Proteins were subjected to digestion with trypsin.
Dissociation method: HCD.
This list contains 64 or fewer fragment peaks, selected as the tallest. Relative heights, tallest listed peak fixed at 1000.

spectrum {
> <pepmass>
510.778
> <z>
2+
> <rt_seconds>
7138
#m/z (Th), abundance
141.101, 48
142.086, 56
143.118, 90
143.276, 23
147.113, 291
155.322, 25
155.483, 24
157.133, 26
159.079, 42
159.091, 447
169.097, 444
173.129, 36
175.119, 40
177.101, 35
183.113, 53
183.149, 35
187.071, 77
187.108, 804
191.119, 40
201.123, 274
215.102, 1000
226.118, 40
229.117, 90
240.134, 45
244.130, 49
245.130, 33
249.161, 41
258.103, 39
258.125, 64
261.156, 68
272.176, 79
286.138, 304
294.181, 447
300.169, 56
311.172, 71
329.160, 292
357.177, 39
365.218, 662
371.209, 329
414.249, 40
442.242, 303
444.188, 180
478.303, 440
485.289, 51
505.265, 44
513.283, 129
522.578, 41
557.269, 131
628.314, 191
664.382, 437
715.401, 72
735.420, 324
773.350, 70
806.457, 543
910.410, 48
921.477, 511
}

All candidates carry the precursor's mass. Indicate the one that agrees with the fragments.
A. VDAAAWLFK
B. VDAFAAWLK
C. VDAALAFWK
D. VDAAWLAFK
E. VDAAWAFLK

VDAAWLAFK, option D. Matches among the b and y ions: 9 for A, 6 for B, 8 for C, 11 for D and 9 for E.

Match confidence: 99%
What each peak is: b2 (215.102); a2 (187.108); y3 (365.218); y7 (806.457); y8 (921.477); imm(W) (159.091); y2 (294.181); y4 (478.303); y5 (664.382); int. AWL (371.209); y6 (735.420); b3 (286.138); int. AAWL (442.242); int. AAW (329.160); y1 (147.113); int. DAAW (444.188); int. WL-CO (272.176); int. DA (187.071); int. AW (258.125); int. WL (300.169); b4 (357.177)